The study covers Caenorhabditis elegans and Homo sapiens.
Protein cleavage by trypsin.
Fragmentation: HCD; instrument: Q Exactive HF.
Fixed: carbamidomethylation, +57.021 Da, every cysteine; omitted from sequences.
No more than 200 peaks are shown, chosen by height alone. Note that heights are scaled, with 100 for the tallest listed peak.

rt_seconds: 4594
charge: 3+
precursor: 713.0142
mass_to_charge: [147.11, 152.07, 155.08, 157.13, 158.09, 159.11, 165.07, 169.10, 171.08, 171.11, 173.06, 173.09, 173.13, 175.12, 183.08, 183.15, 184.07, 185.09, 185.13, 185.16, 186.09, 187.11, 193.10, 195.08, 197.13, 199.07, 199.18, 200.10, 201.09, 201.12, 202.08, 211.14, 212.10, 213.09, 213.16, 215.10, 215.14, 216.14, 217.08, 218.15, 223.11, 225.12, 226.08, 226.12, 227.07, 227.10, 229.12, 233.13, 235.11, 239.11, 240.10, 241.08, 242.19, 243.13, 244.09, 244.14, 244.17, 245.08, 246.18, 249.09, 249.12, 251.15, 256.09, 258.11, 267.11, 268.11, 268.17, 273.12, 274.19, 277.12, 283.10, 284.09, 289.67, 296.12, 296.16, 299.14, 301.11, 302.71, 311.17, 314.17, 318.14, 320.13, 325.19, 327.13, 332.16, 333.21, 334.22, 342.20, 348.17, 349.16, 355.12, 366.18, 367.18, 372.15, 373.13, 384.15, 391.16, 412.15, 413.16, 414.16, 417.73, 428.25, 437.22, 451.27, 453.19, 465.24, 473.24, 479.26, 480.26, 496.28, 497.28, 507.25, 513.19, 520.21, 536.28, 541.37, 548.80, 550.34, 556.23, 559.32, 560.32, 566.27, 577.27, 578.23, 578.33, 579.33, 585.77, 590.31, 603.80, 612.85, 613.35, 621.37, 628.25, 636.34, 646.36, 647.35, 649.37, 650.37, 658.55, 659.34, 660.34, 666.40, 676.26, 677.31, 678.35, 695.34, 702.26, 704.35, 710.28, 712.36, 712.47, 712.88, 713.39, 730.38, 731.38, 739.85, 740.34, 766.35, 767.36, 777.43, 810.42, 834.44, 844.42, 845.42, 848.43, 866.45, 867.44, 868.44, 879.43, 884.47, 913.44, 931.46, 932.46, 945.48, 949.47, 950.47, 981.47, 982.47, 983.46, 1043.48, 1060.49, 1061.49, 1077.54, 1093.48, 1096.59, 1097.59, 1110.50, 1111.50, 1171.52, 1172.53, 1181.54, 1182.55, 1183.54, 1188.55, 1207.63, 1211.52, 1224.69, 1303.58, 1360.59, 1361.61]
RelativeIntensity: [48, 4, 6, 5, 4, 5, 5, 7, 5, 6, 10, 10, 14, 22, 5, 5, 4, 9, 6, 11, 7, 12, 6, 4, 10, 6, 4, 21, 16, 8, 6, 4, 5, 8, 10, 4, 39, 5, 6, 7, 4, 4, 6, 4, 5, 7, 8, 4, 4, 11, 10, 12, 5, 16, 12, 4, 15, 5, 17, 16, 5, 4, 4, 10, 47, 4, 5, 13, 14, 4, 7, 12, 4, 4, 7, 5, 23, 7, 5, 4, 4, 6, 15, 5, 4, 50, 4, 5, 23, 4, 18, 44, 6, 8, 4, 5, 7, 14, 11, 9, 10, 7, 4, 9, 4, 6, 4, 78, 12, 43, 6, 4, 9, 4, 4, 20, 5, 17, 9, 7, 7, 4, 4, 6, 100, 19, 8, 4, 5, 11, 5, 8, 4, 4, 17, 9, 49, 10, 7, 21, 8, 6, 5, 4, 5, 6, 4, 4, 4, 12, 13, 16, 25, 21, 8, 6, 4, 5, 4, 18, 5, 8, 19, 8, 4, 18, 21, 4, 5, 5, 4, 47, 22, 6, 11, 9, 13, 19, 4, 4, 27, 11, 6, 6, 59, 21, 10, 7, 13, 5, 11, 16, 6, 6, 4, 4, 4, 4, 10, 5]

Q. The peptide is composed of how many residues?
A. Residue count: 19.

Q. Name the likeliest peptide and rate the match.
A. HEVLVAQGDQESNAYYSVK (prob. 0.99)

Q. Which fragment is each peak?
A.
578.33,b5
479.26,b4
333.21,y3
649.37,b6
147.11,y1
931.46,y8
267.11,b2
366.18,b3
496.28,y4
1060.49,y9
348.17,b3-18
301.11,QGD internal
932.46,y8 isotope
200.10,AQ internal
659.34,y5
730.38,y6
844.42,y7
579.33,b5 isotope
777.43,b7
355.12,DQE-18 internal
246.18,y2
325.19,b6^2+
273.12,SNA internal
1171.52,y10-17
187.11,SV internal
244.09,DQ internal
480.26,b4 isotope
239.11,a2
949.47,b9
185.16,VL-28 internal
650.37,b6 isotope
173.06,GD internal
1360.59,y12
240.10,QE-18 internal
213.16,VL internal
417.73,b8^2+
258.11,QE internal
451.27,a4
950.47,b9 isotope
201.12,EV-28 internal
585.77,y10-18^2+
621.37,a6
834.44,b8
731.38,y6 isotope
660.34,y5 isotope
372.15,AQGD internal
229.12,EV internal
186.09,QG internal
169.10,SV-18 internal
1077.54,b10
199.07,ES-18 internal
739.85,b14^2+
171.11,VA internal
1188.55,y10
497.28,y4 isotope
367.18,b3 isotope
217.08,ES internal
202.08,SN internal
159.11,SV-28 internal
603.80,b11^2+
1172.53,y10-17 isotope
342.20,EVL internal
1043.48,y9-17
1303.58,y11
373.13,DQE internal
158.09,QG-28 internal
289.67,b5^2+
235.11,AY internal
268.11,b2 isotope
334.22,y3 isotope
913.44,y8-18
184.07,SN-18 internal
Probable co-eluting peptide: ELAEDGYSGVEVR [z=2] - y1 175.12, b2 243.13, y2 274.19, b3 314.17, y5 559.32, y6 646.36, y9 981.47, y10 1110.50, y11 1181.54